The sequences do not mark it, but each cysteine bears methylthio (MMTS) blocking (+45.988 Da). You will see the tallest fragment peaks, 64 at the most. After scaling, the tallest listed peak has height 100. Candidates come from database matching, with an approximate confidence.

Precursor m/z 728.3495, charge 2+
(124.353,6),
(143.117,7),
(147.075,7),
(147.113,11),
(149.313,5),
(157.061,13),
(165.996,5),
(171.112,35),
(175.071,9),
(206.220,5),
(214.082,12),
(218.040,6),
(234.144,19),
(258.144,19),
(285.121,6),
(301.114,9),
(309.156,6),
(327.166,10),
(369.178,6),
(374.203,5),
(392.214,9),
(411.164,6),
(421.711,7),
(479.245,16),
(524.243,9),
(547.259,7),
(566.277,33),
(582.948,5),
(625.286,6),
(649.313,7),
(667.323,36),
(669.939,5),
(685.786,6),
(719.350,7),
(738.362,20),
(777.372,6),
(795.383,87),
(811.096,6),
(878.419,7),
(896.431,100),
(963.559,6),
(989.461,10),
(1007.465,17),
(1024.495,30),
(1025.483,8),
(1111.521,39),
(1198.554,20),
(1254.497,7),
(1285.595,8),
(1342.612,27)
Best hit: IGSSSQTGATSSGTSK
Match confidence: near certain, 99%
Molecular formula: C56H98N18O27 | Order not fixed by the main ion series: G13-T14
Peak annotations: 896.431 -> y_10+; 795.383 -> y_9+; 1111.521 -> y_12+; 667.323 -> y_7+; 171.112 -> b_2+; 566.277 -> y_6+; 1024.495 -> y_11+; 1342.612 -> y_15+; 738.362 -> y_8+; 1198.554 -> y_13+; 258.144 -> b_3+; 234.144 -> y_2+; 1007.465 -> y_11-NH3+; 479.245 -> y_5+; 157.061 -> SS-H2O internal; 147.113 -> y_1+; 327.166 -> b_4-H2O+; 392.214 -> y_4+; 175.071 -> SS internal; 1285.595 -> y_14+; 147.075 -> SS-CO internal; 547.259 -> y_12-H2O++; 878.419 -> y_10-H2O+; 143.117 -> a_2+; 719.350 -> parent-H2O++; 649.313 -> y_7-H2O+; 777.372 -> y_9-H2O+; 374.203 -> y_4-H2O+

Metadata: The sample comes from Marchantia polymorpha. The peptides come from proteins digested with trypsin. Fragmentation: HCD; instrument: Orbitrap Exploris 480.